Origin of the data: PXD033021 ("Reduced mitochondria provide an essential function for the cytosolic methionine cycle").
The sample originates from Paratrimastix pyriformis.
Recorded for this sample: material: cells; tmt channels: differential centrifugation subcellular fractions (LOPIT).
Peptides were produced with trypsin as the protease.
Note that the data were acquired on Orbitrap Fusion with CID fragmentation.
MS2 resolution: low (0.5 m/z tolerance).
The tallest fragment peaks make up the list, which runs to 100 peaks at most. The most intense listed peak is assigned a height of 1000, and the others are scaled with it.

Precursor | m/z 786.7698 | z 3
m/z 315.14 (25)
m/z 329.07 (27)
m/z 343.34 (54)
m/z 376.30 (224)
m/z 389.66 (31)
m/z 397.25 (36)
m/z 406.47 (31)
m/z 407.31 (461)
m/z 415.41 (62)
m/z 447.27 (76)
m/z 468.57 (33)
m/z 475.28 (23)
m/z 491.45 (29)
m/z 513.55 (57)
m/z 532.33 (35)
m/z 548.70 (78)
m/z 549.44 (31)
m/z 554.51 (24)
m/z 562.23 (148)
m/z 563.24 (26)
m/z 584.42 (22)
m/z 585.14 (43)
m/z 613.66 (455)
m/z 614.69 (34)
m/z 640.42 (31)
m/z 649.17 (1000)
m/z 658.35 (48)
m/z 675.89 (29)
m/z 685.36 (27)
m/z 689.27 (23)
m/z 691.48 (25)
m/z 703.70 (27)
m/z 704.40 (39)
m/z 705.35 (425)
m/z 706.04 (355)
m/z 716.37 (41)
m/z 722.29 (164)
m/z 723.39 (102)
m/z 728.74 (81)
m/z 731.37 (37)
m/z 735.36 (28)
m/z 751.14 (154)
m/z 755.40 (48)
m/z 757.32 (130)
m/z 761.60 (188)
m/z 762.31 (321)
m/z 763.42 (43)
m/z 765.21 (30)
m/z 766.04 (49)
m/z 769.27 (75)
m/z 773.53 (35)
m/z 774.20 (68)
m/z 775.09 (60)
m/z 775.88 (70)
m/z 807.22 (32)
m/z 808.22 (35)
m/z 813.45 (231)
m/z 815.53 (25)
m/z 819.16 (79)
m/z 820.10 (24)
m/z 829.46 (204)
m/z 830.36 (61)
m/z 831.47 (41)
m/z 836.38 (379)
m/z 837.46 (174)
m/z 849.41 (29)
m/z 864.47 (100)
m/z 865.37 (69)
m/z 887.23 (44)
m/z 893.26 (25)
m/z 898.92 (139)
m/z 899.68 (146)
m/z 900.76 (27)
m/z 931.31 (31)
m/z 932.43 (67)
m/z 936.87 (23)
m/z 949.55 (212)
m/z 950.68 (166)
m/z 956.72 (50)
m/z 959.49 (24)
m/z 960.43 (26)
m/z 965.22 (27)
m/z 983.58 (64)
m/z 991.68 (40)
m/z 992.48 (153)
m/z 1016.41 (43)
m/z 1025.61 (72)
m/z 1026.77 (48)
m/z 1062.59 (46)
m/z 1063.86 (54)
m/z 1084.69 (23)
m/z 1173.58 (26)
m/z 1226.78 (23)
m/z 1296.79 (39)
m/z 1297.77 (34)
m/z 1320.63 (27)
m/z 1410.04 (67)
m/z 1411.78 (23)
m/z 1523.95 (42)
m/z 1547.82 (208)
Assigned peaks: y1 +K[+229.1629] = 376.30, y2 +A = 447.27, y3 +D = 562.23, y4 +C[+57.0215] = 722.29, y5 +N = 836.38, y6 +I = 949.55, y7 +I = 1062.59, b1 +[+229.1629]-L = 343.34, b7 = 1025.61, b9(2+) +AE = 613.66, b10 +A = 1296.79, b10(2+) = 649.17, b11(2+) +I = 705.35, b12(2+) +I = 762.31, b14(2+) +NC[+57.0215] = 898.92, b16(2+) +DA = 992.48, b5 or y13(2+) = 829.46, y3+i = 563.24, y5+i = 837.46, b7+i = 1026.77, b10+i = 1297.77
Sequence: [+229.1629]-LPNFQPVAEAIINC[+57.0215]DAK[+229.1629]
Confidence in the match: almost certain
PTMs: a TMT 6/10/11-plex tag on the N-terminus, carbamidomethylation on C14 and a TMT 6/10/11-plex tag on K17 | Molecular formula: C100[13C]8H174N24[15N]2O30S | Precursor error: +2.4 ppm | Matched intensity: 47% | Bond coverage: 10 of 16 | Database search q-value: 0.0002 | Protein match: Disheveled-associated activator of morphogenesis 1 (PAPYR_9395, A0ABQ8U8J3) | Location: 221-237 | Species: Paratrimastix pyriformis | Order not fixed by the main ion series: P2-V7, A8-E9